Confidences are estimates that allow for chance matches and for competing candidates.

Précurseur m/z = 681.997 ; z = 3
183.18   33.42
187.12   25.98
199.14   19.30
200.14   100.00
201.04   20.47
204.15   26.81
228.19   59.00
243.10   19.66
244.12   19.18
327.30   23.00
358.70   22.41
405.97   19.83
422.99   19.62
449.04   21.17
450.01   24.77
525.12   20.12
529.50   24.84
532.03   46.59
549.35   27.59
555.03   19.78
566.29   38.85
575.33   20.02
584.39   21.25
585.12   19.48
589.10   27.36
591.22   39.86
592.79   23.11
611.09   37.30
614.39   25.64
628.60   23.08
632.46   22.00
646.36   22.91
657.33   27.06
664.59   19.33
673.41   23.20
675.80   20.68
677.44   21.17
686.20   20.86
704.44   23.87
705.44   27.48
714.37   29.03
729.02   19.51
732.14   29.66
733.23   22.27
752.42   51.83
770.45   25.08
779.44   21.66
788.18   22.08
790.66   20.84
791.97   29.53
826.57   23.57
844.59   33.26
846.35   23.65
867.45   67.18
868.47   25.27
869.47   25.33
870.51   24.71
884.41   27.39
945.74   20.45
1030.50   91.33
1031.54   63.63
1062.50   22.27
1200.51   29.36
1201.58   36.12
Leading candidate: NIVGNFAQGIYDADQSFGK - 0.99
Molecular formula: C91H134N24O30 | Calculated monoisotopic mass: 2042.9698 Da | Matched intensity: 36% | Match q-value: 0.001 | Protein's organism: Ruminiclostridium cellulolyticum | Neutral mass: 2042.969 Da | Stretches of unproven order: N1-I2, G4-Q8, G9-I10, A13-D14, Q15-F17, G18-K19
Peak annotations: 187.12: y(2)-17, 200.14: a(2), 204.15: y(2), 228.19: b(2), 327.30: b(3), 549.35: y(5)-17, 566.29: y(5), 673.41: b(13)-18(2+), 752.42: y(7), 844.59: b(8), 867.45: y(8), 868.47: y(8) M+1, 1030.50: y(9), 1031.54: y(9) M+1, 1200.51: y(11)

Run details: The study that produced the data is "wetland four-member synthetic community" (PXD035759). Recorded for this sample: organism: Ruminiclostridium cellulolyticum + Desulfovibrio vulgaris + Methanospirillum hungatei + Methanosaeta concilii; strain: H10 + Hildenborough + JF-1 + GP6; material: cells (quad-culture cell pellet); medium: modified VM medium with 10 g/L cellulose. The protease here was trypsin. Data were collected with HCD fragmentation on LTQ Orbitrap Elite. The fragment scans are low resolution (about ±0.5 m/z).